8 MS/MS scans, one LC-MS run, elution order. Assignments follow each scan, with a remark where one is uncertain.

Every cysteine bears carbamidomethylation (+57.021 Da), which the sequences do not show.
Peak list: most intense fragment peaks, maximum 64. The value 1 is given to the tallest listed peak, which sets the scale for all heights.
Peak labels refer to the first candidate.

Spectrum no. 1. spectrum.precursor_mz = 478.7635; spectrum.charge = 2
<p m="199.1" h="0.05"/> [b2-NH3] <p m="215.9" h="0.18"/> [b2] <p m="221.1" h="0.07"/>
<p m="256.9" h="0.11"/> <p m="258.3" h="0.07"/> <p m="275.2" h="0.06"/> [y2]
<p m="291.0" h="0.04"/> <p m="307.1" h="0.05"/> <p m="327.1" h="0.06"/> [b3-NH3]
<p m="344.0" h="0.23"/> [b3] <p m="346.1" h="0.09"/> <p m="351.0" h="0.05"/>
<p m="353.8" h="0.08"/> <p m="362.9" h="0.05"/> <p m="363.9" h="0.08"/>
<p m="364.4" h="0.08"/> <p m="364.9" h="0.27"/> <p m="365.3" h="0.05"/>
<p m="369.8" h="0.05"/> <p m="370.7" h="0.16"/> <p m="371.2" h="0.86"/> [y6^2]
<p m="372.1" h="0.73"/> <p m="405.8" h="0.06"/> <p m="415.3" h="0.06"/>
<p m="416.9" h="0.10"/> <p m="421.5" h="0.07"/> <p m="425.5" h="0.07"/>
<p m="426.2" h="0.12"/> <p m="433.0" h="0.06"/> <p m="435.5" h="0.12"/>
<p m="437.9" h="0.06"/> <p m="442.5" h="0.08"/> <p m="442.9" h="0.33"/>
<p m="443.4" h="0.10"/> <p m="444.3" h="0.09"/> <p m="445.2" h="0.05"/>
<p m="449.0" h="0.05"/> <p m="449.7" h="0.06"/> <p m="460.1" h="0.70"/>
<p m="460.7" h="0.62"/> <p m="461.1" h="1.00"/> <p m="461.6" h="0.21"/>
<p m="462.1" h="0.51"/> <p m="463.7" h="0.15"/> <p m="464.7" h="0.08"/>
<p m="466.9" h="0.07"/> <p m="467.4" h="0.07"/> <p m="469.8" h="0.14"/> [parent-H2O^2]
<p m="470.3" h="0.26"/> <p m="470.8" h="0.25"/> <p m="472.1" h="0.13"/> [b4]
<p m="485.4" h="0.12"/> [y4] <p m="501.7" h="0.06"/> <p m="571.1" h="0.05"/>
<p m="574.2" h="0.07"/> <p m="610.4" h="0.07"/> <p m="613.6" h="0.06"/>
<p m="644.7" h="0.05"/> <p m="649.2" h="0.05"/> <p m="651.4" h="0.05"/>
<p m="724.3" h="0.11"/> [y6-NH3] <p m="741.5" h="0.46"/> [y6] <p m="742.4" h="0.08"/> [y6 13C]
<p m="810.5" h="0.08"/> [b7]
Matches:
#1 SQQQPLQK (99%)
Stretches of unproven order: S1-Q2, P5-L6

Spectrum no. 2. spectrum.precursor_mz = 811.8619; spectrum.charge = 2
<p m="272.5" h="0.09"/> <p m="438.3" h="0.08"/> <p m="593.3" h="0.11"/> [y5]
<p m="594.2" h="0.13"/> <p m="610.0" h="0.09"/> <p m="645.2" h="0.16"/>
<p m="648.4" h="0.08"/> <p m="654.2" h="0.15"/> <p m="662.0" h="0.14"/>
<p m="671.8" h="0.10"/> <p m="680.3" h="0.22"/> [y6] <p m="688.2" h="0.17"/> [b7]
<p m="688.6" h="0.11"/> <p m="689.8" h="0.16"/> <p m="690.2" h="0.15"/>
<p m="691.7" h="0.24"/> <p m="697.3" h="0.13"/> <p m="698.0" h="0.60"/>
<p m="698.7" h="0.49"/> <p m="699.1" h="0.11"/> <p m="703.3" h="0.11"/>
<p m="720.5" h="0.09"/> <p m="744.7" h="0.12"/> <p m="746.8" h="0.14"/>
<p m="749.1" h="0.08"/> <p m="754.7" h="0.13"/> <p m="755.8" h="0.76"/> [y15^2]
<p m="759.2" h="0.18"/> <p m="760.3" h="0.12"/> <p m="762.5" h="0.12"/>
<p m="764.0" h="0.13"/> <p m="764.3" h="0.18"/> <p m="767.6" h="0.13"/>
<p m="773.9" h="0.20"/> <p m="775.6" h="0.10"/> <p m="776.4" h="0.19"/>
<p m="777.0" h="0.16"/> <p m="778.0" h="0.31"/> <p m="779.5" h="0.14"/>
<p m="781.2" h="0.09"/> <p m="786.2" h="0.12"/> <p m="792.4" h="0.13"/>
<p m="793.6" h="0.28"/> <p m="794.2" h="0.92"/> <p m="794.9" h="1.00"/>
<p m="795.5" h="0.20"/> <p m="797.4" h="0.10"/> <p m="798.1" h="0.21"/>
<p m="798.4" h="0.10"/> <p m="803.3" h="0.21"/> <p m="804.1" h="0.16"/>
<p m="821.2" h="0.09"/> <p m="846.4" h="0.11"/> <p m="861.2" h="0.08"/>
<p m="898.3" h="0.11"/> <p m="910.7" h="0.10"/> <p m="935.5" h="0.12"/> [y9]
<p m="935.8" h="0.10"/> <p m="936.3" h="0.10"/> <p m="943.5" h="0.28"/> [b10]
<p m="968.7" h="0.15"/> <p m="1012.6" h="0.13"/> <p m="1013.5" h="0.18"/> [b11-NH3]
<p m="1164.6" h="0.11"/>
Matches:
#1 (ac)-ASATSNNPASSSM(ox)SPR (90%)
Stretches of unproven order: S2-N7, P8-S10, S12-R16

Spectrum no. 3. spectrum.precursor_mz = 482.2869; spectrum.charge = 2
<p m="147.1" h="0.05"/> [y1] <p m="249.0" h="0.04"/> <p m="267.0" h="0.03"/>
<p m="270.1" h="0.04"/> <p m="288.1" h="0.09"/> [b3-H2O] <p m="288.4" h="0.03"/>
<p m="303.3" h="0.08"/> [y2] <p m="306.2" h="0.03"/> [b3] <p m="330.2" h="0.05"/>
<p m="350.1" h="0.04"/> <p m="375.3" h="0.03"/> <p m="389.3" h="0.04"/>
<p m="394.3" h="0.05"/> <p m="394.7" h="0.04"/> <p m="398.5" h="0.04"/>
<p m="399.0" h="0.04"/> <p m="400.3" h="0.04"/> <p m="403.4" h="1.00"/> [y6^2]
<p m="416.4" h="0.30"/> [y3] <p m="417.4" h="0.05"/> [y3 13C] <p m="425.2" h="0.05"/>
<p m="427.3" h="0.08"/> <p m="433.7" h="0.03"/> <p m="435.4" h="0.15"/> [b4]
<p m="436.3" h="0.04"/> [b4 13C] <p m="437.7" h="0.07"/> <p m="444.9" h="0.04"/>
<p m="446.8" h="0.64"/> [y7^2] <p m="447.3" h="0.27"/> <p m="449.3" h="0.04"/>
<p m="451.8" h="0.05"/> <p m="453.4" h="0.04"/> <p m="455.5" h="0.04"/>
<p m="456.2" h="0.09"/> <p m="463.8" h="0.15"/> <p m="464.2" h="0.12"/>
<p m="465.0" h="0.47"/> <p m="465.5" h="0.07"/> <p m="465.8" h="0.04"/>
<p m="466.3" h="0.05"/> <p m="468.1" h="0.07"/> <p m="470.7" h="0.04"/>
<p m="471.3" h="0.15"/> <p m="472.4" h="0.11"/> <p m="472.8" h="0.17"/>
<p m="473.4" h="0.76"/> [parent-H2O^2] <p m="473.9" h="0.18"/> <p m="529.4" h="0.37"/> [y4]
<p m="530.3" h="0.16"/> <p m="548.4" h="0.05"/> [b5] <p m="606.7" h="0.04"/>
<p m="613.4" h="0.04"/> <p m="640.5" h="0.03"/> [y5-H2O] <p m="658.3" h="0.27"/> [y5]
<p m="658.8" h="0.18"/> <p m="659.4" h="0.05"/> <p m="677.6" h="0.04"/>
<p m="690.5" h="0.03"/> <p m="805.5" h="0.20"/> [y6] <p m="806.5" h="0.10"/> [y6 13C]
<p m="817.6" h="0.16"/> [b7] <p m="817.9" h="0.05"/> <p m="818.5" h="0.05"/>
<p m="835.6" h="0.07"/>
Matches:
#1 ASFELLRK (99%)
Stretches of unproven order: none

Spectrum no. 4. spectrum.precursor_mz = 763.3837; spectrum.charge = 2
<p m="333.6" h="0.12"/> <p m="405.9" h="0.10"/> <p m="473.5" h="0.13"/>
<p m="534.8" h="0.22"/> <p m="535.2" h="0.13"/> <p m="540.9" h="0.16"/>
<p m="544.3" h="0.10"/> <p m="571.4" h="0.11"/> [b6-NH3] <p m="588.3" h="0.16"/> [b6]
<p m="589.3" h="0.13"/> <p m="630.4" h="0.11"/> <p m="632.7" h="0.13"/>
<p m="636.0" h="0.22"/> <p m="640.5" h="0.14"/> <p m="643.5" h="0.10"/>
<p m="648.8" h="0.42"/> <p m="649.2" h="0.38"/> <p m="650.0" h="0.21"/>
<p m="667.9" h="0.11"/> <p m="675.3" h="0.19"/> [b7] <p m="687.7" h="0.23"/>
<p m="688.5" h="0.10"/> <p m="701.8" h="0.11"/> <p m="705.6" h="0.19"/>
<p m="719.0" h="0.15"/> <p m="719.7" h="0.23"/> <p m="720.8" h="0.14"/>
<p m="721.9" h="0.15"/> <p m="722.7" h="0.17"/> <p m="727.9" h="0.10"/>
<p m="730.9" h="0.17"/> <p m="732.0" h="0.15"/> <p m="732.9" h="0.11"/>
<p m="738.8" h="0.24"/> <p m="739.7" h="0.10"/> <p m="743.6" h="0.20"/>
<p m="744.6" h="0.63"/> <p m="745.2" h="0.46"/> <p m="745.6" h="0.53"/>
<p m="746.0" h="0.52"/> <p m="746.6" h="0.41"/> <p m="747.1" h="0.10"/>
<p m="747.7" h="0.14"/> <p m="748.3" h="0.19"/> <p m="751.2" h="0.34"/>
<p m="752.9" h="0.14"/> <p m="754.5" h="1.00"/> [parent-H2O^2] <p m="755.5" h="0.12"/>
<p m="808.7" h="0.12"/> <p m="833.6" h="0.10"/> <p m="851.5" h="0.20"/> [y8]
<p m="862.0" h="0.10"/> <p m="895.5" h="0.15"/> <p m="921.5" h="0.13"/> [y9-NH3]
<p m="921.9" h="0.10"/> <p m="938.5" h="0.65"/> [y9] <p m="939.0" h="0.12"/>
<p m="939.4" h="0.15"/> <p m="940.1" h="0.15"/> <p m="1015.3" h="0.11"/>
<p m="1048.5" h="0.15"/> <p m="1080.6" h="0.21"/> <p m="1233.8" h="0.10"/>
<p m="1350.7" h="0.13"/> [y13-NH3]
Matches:
#1 SANDTVSGTFNVVSK (90%)
Stretches of unproven order: S1-V6, G8-K15

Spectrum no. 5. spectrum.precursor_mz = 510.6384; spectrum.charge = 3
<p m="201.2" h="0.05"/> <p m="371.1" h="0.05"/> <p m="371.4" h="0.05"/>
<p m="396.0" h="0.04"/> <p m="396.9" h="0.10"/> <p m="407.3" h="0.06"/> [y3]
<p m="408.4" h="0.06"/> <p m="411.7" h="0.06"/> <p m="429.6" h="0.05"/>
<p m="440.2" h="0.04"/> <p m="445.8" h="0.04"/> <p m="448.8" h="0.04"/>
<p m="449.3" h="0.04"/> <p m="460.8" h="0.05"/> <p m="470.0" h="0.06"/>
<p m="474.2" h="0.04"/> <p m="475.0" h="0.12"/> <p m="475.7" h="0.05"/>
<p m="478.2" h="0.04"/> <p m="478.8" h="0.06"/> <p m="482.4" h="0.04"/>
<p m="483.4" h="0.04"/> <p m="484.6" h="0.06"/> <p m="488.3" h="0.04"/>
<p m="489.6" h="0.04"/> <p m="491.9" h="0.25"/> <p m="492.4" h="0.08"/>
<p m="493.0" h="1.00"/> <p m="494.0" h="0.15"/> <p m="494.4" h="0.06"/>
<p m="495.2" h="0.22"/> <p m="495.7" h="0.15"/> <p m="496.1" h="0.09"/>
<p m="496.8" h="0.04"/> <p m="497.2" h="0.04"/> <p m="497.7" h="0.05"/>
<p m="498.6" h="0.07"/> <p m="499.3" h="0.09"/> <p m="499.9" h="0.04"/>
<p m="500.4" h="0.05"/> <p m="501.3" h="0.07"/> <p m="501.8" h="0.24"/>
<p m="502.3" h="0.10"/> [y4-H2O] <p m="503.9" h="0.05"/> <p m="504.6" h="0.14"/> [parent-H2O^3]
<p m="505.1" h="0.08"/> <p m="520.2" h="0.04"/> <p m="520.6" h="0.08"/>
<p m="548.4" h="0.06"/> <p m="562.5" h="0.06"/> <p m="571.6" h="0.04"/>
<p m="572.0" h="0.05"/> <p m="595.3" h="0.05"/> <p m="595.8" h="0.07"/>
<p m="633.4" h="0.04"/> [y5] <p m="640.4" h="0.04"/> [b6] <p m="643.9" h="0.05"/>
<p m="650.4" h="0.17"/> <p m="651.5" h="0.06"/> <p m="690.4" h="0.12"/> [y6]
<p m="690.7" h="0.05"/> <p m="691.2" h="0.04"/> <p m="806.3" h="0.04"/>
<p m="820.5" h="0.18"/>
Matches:
#1 KPTEIATVGLLYPK (90%)
Stretches of unproven order: K1-A6, T7-V8, Y12-K14

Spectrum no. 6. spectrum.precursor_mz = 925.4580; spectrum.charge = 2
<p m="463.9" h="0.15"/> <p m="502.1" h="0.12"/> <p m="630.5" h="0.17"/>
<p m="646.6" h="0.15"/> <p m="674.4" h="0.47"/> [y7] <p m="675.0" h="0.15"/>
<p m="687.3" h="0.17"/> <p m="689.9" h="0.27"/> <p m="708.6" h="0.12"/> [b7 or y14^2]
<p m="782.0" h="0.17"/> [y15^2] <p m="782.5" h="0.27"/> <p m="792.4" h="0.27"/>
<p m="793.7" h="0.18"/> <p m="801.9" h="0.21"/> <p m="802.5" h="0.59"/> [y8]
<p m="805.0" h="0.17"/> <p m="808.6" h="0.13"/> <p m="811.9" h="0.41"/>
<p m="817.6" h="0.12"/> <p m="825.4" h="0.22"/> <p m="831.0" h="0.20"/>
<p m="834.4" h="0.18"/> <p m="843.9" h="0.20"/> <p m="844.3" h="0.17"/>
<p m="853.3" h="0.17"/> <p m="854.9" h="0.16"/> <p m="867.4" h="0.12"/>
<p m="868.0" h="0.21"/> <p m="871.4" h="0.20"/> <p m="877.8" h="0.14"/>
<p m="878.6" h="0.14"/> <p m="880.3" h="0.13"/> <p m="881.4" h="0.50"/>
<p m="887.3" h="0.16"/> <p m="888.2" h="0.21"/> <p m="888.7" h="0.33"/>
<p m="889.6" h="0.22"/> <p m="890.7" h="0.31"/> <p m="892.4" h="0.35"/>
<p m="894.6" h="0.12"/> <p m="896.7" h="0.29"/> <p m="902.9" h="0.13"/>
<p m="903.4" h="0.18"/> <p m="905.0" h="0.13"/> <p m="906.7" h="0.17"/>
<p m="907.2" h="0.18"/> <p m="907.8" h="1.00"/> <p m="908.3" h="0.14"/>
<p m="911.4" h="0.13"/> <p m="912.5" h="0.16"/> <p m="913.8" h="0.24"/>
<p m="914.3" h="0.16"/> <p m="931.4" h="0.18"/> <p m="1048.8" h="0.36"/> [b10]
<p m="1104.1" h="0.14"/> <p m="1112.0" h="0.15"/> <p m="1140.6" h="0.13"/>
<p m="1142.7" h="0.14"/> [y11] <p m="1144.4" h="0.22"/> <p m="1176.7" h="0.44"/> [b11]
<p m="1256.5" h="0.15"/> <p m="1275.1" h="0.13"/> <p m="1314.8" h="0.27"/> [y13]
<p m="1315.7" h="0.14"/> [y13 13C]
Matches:
#1 SSIFTGDQIVQGPGNSSR (90%)
Stretches of unproven order: S1-I3, F4-T5, G6-D7, Q8-V10, G12-R18

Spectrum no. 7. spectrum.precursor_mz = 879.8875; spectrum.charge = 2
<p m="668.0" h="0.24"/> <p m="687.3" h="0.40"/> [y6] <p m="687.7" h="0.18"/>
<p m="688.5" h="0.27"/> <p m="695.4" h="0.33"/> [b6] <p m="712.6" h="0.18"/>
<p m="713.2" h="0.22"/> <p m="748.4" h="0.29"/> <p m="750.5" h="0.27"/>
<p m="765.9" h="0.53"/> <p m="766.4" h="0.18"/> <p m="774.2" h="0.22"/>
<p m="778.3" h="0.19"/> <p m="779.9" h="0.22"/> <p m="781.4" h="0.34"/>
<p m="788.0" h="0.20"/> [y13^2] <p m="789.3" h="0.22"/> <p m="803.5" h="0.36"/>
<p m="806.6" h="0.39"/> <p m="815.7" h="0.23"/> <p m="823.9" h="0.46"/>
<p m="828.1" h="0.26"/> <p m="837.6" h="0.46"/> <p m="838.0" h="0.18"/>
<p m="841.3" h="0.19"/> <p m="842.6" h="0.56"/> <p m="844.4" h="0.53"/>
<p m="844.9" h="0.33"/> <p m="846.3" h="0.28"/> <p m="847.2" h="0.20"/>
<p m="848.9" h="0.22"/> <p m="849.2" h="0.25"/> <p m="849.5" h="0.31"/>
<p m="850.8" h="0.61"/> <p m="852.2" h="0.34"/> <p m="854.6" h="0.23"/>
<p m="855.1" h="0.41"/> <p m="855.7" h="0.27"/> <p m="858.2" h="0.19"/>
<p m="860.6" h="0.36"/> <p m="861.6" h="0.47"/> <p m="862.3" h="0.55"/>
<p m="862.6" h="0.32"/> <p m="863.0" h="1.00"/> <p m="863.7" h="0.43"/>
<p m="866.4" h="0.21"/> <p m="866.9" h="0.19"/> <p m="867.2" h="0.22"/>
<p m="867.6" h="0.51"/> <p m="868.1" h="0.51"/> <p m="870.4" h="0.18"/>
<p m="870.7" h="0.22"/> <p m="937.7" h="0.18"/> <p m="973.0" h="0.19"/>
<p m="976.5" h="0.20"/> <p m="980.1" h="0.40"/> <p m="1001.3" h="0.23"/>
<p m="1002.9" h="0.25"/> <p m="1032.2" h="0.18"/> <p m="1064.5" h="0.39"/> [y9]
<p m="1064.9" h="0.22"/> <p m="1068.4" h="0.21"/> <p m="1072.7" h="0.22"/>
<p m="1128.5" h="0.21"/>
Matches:
#1 SPESFFDM(ox)DPSLQSR (60%)

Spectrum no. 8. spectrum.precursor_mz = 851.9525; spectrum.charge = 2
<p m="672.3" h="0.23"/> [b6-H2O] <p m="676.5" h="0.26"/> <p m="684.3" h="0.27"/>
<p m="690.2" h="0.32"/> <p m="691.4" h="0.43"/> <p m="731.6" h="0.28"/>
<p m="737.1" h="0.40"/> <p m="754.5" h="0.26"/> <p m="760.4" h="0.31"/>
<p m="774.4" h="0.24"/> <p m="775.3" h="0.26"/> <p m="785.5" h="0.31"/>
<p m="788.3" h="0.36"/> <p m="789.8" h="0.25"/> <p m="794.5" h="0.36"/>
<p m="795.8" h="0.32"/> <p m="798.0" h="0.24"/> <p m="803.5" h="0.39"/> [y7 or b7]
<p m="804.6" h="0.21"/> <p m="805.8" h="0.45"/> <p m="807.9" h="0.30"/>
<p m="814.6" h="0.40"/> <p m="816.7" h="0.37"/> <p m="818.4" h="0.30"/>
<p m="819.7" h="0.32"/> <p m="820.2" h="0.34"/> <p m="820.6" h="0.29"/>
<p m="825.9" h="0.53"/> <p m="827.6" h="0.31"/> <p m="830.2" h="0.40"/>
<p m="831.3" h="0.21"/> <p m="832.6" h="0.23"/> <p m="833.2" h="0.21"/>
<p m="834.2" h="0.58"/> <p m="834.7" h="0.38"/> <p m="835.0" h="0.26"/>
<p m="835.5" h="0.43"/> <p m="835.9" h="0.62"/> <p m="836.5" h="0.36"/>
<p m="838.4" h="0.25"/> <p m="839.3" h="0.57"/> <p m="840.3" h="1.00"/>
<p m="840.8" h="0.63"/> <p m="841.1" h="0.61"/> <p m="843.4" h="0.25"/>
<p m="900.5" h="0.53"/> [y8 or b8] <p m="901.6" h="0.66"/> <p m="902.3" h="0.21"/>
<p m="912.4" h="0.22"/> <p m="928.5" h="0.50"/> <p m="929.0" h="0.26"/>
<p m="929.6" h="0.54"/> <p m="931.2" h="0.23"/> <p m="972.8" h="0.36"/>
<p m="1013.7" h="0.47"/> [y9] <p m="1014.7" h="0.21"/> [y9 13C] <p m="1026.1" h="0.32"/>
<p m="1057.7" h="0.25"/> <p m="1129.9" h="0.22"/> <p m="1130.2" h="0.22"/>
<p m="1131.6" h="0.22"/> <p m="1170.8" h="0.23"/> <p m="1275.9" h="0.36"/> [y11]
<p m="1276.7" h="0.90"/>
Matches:
#1 (ac)-AEGKFDLPDDLILSK (90%)
Stretches of unproven order: A1-K4, F5-D6, L7-K15

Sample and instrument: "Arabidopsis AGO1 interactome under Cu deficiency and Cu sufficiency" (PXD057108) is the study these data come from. Species sampled: Arabidopsis thaliana. Seedlings grown 12 days on Cu-sufficient or Cu-deficient plates; TST-AGO1 complexes purified on Strep-Tactin XT; short SDS-PAGE, in-gel trypsin digestion, C18 desalting; nanoLC C18 60 min gradient, Orbitrap Fusion positive DDA Top50 with CID ion-trap MS/MS. Conditions of this sample: strain: Col-0; material: seedlings; time: 12 days growth; extract: Strep-Tactin affinity purification of TST-AGO1 complexes. Protease for the digest: trypsin. Fragmentation: CID; instrument: Orbitrap Fusion. Low-resolution MS/MS; allow 0.5 m/z on fragment masses.